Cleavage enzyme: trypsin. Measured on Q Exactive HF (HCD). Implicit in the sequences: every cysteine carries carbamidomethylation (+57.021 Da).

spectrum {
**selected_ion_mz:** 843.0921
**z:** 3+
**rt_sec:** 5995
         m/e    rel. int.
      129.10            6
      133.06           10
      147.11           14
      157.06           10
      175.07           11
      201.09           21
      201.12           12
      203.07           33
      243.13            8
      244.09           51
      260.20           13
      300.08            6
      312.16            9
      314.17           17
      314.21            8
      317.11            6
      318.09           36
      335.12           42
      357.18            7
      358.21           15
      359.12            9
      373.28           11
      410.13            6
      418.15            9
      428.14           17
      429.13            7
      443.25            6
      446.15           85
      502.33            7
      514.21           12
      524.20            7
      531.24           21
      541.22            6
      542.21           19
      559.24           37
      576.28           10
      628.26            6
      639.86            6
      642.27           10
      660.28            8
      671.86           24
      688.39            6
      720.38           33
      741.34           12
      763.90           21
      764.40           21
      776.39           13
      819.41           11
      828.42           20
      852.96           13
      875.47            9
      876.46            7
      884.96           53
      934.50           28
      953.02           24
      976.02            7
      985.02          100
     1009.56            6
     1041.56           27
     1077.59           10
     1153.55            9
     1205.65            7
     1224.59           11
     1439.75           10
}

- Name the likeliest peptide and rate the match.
  SDDQITVIESPHQSDLM[Oxidation]IELIK 99%

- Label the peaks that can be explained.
  y17++: 985.02
b4+: 446.15
y15++: 884.96
internal DQ: 244.09
b5+: 559.24
b3+: 318.09
b2+: 203.07
y12++: 720.38
y16++: 934.50
y18++: 1041.56
y11++: 671.86
y17-CH4SO++: 953.02
y13++ 13C: 764.40
a5+: 531.24
y13++: 763.90
y14++: 828.42
b5-NH3+: 542.21
b4-H2O+: 428.14
y1+: 147.11
y15-CH4SO++: 852.96
y2+: 260.20
internal TV: 201.12
b7-H2O+: 741.34
a2+: 175.07
y14-H2O++: 819.41
y3+: 373.28
y9+: 1077.59
y12+: 1439.75
b6-H2O+: 642.27
a4+: 418.15
internal DDQ: 359.12
b6+: 660.28
internal ITV: 314.21
internal IE: 243.13
y10+: 1205.65
y17-H2O++: 976.02
internal DQI: 357.18
y4+: 502.33
b4-NH3+: 429.13
b5-H2O+: 541.22
y18-CH4SO++: 1009.56
y11-CH4SO++: 639.86
y1-H2O+: 129.10
y12-CH4SO++: 688.39
internal TVIE: 443.25
b3-H2O+: 300.08

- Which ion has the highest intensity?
  The ion y17++ accounts for m/z 985.02: the last 17 residues (TVIESPHQSDLMIELIK), charge 2+.

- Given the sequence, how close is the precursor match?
  The error is +0.8 ppm, given a calculated m/z of 843.0914.

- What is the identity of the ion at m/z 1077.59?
  Identity of m/z 1077.59: y9+ - the last 9 residues (SDLMIELIK), charge 1+.

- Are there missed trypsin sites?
  Zero missed sites.